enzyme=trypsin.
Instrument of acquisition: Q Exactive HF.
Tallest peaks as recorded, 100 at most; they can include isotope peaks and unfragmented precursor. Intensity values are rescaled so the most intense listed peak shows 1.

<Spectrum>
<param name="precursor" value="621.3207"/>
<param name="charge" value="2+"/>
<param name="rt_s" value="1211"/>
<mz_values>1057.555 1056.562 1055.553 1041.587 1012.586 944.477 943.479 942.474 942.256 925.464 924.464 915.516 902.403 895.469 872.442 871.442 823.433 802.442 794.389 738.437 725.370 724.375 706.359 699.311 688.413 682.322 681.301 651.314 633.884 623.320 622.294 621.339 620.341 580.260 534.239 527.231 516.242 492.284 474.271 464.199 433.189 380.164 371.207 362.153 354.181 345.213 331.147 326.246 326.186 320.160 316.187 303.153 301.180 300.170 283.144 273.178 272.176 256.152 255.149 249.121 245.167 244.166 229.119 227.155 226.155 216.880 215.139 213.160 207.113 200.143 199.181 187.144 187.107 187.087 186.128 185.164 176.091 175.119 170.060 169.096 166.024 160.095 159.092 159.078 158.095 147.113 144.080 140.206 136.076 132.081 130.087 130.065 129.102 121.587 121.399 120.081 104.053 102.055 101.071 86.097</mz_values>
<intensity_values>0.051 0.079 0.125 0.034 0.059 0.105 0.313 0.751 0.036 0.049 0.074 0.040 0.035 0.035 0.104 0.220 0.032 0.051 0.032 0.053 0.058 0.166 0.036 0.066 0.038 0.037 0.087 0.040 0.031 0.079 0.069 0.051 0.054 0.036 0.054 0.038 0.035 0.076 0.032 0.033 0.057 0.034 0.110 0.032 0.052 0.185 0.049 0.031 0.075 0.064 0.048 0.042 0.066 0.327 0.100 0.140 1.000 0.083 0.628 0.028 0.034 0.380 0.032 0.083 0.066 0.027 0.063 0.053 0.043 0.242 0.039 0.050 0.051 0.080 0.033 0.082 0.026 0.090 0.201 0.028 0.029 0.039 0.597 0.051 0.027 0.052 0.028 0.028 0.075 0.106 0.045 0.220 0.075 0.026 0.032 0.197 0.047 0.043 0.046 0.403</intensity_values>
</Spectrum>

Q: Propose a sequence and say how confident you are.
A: WLAFTMFTPK (confident, 99%)

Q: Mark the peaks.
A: 272.176 a2+, 942.474 y8+, 159.092 imm W, 86.097 imm L/I, 244.166 y2+, 300.170 b2+, 943.479 y8+ isotope, 871.442 y7+, 120.081 imm F, 345.213 y3+, 724.375 y6+, 273.178 a2+ isotope, 1055.553 y9+, 371.207 b3+, 944.477 y8+ 2nd isotope, 872.442 y7+ isotope, 1056.562 y9+ isotope, 623.320 y5+, 492.284 y4+, 129.102 y1-H2O+, 924.464 y8-H2O+, 226.155 y2-H2O+, 320.160 internal AFT, 147.113 y1+, 925.464 y8-H2O+ isotope, 104.053 imm M, 130.087 y1-NH3+, 160.095 imm W isotope, 527.231 internal FTMF, 706.359 y6-H2O+, 245.167 y2+ isotope, 380.164 internal FTM, 474.271 y4-H2O+, 362.153 internal FTM-H2O, 249.121 internal FT

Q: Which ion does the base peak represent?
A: Peak at m/z 272.176, assigned a2+: the first 2 residues (WL), charge 1+, minus CO.

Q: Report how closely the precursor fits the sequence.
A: Error in ppm: -3.7 (calculated m/z 621.3230).

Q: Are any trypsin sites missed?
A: Count: 0.

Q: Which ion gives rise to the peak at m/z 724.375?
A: You are looking at y6+ at m/z 724.375, which corresponds to the last 6 residues (TMFTPK), charge 1+.